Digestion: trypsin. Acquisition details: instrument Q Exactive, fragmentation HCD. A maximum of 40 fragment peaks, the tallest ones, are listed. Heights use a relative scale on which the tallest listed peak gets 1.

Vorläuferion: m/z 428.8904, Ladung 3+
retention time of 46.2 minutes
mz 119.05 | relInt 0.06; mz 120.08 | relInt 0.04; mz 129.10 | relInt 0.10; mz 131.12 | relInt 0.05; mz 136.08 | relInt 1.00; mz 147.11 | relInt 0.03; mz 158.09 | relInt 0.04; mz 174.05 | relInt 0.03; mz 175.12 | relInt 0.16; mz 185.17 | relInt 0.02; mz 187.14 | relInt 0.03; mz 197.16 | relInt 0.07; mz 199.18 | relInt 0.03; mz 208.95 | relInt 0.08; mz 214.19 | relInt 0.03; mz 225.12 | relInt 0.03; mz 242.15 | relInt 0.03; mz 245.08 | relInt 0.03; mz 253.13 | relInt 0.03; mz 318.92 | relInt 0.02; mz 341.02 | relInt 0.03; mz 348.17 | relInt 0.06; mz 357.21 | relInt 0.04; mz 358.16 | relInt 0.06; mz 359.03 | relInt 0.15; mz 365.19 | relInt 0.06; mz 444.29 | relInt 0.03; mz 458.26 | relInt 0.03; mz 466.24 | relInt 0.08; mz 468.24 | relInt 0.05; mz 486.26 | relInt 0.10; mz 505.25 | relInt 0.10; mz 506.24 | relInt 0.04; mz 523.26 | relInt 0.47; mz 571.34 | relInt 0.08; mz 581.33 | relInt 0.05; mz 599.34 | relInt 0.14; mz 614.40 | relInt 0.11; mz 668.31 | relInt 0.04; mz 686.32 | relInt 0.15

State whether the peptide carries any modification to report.
Reportable modification: yes; oxidation to kynurenine on W9.

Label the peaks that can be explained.
immonium Y at 136.08, y1-NH3 at 158.09, y1 at 175.12, a2 at 214.19, int. DE at 245.08, y4-H2O(2+) at 253.13, y2-NH3 at 348.17, b3 at 357.21, int. LDE at 358.16, y2 at 365.19, a4 at 458.26, y3 at 466.24, b4-H2O at 468.24, b4 at 486.26, y4-H2O at 505.25, y4 at 523.26, a5 at 571.34, b5-H2O at 581.33, b5 at 599.34, y5-H2O at 668.31, y5 at 686.32

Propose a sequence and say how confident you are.
KLDELYGTW(kyn)R - 0.90

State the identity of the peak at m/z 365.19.
The ion observed at m/z 365.19 is y2. It represents the last 2 residues (WR), charge 1+.

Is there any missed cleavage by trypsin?
Missed sites: 1, after K1.